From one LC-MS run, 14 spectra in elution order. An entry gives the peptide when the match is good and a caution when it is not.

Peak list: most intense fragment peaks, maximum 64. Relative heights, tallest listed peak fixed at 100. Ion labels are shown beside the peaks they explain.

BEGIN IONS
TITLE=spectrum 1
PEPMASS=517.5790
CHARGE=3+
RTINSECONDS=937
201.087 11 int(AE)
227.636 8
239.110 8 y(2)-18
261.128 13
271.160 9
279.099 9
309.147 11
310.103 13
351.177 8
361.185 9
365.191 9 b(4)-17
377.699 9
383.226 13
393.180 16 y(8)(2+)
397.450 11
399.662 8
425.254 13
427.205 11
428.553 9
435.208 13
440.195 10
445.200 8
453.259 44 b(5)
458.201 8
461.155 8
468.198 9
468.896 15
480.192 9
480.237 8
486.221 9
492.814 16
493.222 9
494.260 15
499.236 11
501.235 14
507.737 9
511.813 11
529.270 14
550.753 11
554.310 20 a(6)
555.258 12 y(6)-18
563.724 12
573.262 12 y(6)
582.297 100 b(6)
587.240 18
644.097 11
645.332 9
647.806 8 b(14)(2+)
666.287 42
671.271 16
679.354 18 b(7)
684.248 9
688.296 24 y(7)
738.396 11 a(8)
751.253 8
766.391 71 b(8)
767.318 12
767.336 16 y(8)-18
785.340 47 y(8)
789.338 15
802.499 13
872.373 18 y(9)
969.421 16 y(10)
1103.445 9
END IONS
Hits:
- RPGAAEPSPDGTTGHT, fairly confident
Molecular formula: C63H99N21O25 | Theoretical neutral mass: 1549.7121 Da | Precursor error: +2.0 ppm | Neutral mass: 1549.715 Da

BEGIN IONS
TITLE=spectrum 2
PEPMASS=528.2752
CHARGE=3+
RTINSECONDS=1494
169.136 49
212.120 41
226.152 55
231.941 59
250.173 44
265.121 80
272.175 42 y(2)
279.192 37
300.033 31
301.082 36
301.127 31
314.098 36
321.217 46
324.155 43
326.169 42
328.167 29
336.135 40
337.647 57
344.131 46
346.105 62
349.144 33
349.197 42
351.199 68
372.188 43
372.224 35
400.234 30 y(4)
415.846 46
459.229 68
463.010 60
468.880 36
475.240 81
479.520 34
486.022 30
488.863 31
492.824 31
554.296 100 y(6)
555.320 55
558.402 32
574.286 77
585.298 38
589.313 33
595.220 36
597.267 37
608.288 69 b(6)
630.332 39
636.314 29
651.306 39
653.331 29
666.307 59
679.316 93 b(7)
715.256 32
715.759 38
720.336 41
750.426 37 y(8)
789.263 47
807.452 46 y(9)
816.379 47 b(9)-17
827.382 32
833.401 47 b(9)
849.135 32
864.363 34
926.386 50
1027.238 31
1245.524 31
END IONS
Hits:
- LHGDQGAPGPVGPAGPR, leaning
Neutral mass: 1581.804 Da

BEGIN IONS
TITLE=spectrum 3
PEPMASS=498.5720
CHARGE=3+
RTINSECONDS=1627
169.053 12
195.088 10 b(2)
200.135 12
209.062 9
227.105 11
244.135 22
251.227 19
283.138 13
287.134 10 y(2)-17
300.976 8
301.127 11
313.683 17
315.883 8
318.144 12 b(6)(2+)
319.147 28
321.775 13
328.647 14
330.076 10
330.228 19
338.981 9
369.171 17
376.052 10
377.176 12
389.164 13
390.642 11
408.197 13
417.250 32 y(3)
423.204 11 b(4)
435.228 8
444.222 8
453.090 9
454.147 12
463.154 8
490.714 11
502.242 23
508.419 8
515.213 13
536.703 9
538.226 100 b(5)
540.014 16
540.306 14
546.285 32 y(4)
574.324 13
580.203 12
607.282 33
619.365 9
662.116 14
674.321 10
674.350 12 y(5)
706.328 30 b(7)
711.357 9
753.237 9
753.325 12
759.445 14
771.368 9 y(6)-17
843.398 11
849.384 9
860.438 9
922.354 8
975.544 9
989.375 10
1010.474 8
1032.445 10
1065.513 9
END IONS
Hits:
- GHLDDPANQEIER, confident
Molecular formula: C61H96N20O24 | Theoretical neutral mass: 1492.6906 Da | Precursor error: +2.4 ppm | Neutral mass: 1492.694 Da

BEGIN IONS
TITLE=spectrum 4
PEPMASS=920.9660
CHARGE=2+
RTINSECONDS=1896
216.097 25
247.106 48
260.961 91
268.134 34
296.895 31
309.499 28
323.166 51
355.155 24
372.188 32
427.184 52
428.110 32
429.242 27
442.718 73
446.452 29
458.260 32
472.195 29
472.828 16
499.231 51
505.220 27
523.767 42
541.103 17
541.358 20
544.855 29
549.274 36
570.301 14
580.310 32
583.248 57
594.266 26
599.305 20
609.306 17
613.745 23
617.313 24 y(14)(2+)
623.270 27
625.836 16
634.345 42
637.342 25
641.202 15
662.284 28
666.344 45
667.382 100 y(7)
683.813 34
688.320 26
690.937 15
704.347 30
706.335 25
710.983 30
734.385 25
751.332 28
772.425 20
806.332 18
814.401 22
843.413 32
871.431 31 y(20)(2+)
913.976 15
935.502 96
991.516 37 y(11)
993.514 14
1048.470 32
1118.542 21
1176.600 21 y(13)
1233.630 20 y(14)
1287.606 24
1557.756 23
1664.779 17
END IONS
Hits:
- VGPP[Oxidation]GPSGNAGPP[Oxidation]GPP[Oxidation]GPVGK, doubtful
Neutral mass: 1839.917 Da

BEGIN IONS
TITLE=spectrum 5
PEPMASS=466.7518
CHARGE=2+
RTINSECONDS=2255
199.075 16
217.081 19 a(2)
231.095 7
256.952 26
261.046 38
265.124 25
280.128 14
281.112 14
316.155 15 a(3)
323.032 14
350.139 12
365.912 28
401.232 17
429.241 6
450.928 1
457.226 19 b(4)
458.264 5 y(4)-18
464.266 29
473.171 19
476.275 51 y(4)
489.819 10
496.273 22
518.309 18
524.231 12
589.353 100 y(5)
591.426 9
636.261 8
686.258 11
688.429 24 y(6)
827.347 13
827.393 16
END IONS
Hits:
- EDVIESIK, leaning
Neutral mass: 931.489 Da

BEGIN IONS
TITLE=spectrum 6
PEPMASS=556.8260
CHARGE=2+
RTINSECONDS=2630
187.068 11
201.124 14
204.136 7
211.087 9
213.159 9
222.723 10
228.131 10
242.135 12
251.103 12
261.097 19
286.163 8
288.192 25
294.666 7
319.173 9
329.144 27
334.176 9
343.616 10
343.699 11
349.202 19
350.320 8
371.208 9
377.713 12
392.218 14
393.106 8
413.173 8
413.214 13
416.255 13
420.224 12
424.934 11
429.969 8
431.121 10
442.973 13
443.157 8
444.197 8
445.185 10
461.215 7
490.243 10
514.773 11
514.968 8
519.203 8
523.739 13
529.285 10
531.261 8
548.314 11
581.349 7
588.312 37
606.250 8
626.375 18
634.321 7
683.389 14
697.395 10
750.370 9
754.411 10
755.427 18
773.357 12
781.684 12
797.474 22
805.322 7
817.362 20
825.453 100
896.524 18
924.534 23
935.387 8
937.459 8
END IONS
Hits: no confident match
Neutral mass: 1111.637 Da

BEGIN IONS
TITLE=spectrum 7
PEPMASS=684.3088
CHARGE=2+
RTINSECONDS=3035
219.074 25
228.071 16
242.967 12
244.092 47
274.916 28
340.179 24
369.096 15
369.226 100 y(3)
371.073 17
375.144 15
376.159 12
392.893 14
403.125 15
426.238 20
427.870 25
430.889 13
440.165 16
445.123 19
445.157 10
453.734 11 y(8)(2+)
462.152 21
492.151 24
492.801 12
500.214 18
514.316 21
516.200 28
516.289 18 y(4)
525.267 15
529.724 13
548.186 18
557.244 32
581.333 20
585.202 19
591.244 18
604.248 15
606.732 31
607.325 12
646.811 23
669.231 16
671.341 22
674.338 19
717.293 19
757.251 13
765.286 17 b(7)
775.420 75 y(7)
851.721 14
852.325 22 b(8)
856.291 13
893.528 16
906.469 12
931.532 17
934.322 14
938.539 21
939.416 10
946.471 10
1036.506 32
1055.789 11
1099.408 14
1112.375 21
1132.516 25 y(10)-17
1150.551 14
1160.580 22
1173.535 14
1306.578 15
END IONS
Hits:
- SMNEMTASFPPR, tentative
Neutral mass: 1366.603 Da

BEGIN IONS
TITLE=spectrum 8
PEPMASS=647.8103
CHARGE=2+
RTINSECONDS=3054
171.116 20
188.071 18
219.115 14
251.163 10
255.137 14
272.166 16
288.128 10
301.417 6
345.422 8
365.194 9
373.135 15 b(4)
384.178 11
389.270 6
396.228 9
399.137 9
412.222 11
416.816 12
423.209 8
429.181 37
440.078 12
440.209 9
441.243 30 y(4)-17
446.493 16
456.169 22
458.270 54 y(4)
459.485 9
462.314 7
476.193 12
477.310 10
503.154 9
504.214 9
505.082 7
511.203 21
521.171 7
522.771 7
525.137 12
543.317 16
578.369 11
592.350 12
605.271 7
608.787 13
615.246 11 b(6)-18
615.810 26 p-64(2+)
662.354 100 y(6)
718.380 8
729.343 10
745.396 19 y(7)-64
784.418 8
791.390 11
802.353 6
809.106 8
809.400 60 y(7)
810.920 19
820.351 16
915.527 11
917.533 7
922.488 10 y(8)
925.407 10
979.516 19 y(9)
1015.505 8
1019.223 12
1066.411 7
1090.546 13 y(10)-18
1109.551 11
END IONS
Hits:
- GEEGIM[Oxidation]GFP[Oxidation]GIR, doubtful
Neutral mass: 1293.606 Da

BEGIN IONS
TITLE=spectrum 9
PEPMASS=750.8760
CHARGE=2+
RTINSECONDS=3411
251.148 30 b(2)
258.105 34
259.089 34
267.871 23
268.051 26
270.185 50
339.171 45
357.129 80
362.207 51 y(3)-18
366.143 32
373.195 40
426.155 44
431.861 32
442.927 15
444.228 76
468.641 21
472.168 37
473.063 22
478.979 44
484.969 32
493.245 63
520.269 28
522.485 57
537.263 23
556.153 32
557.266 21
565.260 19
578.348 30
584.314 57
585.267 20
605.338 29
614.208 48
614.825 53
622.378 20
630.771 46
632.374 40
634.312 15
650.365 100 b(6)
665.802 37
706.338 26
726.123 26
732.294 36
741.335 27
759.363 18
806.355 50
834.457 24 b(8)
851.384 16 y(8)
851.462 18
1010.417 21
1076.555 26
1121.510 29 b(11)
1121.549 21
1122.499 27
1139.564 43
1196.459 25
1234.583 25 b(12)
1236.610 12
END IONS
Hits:
- IHGQTIPSDGDIFT, tentative
Neutral mass: 1499.737 Da

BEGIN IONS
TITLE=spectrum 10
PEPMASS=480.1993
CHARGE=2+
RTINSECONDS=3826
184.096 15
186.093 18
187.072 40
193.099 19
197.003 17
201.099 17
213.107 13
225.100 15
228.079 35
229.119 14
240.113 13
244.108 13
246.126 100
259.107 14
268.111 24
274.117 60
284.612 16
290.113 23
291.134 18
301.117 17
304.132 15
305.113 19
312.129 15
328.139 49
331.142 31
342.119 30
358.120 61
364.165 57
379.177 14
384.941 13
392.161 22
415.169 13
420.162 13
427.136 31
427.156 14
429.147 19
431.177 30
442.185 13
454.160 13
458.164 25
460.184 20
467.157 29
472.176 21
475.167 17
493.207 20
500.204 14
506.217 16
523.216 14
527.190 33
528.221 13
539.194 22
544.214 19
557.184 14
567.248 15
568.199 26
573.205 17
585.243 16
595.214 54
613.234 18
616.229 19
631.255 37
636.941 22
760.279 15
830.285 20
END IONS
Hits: no reliable match
Neutral mass: 958.384 Da

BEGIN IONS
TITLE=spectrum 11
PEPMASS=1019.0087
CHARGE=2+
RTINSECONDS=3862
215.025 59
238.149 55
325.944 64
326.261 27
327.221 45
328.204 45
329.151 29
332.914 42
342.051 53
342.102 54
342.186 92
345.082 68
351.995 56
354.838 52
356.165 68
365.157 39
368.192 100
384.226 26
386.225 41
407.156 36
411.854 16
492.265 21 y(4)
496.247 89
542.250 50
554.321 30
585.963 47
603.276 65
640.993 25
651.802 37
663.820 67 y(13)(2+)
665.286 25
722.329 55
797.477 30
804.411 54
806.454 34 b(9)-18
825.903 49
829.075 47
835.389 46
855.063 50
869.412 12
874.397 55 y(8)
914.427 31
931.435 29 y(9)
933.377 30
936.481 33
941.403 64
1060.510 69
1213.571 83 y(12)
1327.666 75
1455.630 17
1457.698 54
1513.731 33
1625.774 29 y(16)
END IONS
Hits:
- GLP[Oxidation]GALGEIGPQGPP[Oxidation]GDP[Oxidation]GFR, doubtful
Neutral mass: 2036.003 Da

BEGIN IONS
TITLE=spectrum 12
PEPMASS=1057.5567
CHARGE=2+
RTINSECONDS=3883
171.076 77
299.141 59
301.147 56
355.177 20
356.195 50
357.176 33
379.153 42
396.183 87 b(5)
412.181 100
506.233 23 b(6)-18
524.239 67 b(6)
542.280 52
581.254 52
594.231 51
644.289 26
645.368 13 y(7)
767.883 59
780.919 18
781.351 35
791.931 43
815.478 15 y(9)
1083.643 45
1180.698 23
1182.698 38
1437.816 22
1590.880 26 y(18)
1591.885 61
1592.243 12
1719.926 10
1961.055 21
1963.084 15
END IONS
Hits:
- GPP[Oxidation]GAQGPP[Oxidation]GSPGPLGIAGLTGAR, doubtful
- GPP[Oxidation]GAQGPPGSP[Oxidation]GPLGIAGLTGAR, doubtful
Neutral mass: 2113.099 Da

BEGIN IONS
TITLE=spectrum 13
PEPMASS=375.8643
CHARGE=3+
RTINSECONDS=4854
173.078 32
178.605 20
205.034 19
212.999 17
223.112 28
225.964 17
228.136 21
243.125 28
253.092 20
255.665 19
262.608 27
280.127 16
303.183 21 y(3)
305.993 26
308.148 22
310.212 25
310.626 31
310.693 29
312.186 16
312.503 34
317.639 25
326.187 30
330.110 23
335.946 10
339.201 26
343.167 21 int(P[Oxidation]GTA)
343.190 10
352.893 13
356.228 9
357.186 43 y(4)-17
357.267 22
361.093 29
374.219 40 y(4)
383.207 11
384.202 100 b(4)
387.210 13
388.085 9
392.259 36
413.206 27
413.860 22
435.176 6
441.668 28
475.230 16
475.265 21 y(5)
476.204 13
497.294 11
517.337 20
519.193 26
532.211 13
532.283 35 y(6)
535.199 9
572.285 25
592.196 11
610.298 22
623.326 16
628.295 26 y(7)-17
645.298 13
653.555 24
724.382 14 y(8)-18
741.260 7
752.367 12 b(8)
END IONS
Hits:
- GRP[Oxidation]GPP[Oxidation]GTAGAR, doubtful
Neutral mass: 1124.571 Da

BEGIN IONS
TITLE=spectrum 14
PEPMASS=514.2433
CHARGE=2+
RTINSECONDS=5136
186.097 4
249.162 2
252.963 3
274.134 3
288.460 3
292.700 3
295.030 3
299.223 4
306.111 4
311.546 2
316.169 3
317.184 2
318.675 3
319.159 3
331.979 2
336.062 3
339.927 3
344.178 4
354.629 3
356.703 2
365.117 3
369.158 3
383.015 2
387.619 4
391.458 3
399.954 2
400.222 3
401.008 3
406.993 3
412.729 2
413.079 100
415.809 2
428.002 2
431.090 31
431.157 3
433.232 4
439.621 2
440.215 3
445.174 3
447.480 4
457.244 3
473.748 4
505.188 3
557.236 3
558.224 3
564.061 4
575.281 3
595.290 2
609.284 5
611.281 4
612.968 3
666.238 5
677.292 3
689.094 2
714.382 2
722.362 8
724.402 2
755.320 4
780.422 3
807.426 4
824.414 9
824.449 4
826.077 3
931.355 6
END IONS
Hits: unidentified
Neutral mass: 1026.472 Da

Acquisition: The sample under study is from Mus musculus. Proteins were digested with trypsin. Tandem mass spectra were obtained on impact II.